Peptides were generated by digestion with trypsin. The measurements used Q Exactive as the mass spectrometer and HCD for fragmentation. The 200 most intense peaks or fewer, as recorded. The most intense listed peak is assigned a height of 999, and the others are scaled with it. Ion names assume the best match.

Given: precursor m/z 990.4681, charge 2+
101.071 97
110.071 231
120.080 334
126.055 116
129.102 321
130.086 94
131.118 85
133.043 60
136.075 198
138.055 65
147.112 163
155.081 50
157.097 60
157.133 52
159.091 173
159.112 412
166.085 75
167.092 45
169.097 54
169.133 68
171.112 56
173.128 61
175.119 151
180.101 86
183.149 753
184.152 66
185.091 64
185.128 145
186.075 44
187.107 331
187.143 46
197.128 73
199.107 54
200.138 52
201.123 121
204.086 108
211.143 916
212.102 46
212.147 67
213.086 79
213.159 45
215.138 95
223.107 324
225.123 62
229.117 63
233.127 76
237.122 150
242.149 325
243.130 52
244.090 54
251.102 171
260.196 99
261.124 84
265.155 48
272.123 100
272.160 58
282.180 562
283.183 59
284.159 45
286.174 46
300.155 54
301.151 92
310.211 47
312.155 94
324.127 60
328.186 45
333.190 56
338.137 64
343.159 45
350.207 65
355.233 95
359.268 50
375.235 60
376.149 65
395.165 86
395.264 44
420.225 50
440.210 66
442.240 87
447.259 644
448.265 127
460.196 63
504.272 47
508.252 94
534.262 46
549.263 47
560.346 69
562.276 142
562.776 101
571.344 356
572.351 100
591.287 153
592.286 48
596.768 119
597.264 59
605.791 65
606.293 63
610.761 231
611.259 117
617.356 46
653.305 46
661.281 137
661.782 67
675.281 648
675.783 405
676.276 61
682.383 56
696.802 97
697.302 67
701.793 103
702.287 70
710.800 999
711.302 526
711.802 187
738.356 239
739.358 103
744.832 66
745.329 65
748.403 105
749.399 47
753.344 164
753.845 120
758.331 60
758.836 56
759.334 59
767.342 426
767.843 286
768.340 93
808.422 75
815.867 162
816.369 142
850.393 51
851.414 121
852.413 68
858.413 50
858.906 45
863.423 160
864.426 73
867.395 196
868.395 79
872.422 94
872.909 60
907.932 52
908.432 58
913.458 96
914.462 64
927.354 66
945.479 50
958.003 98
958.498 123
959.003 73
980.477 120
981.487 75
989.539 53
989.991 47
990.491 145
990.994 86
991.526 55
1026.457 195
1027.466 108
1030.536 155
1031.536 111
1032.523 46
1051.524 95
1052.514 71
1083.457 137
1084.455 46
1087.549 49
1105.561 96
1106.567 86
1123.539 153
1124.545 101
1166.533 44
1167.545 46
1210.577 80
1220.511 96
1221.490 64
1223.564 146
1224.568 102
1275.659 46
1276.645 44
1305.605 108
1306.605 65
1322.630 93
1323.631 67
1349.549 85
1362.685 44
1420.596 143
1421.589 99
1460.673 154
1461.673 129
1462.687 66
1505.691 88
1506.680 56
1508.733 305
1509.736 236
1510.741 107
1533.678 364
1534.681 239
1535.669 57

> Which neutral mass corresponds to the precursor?
It is 1978.922 Da, since (m/z − 1.00728) × 2 gives that value.

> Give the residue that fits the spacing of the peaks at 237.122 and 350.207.
The two peaks differ by 113.085; this matches leucine or isoleucine (L/I), residue mass 113.084.

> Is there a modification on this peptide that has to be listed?
Yes. To be listed: carbamidomethylation on C7.

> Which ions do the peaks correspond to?
710.800: b13 2+, 675.281: b12 2+, 447.259: y4, 282.180: int. ALP, 711.302: b13 2+ isotope, 767.342: b14 2+, 675.783: b12 2+ isotope, 1533.678: b14, 120.080: F immonium, 767.843: b14 2+ isotope, 1534.681: b14 isotope, 610.761: b11 2+, 110.071: H immonium, 711.802: b13 2+ 2nd isotope, 815.867: b15 2+, 237.122: y2, 1420.596: b13, 816.369: b15 2+ isotope, 1083.457: b10, 448.265: y4 isotope, 611.259: b11 2+ isotope, 701.793: b13-H2O 2+, 1421.589: b13 isotope, 1220.511: b11, 872.422: b16 2+, 768.340: b14 2+ 2nd isotope, 301.151: b3, 1505.691: a14, 395.165: int. GHEA, 1349.549: b12, 166.085: y1, 560.346: y5, 927.354: b8, 350.207: y3, 133.043: C(cam) immonium, 758.331: b14-H2O 2+, 324.127: int. GHE, 283.183: int. ALP isotope, 759.334: b14-H2O 2+ 2nd isotope, 908.432: b17 2+ isotope, 758.836: b14-H2O 2+ isotope, 169.097: b2-NH3, 907.932: b17 2+, 549.263: b5, 1084.455: b10 isotope, 395.264: int. ALPL

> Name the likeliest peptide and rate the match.
KGDTFSC[+57.0215]MVGHEALPLAF [0.99]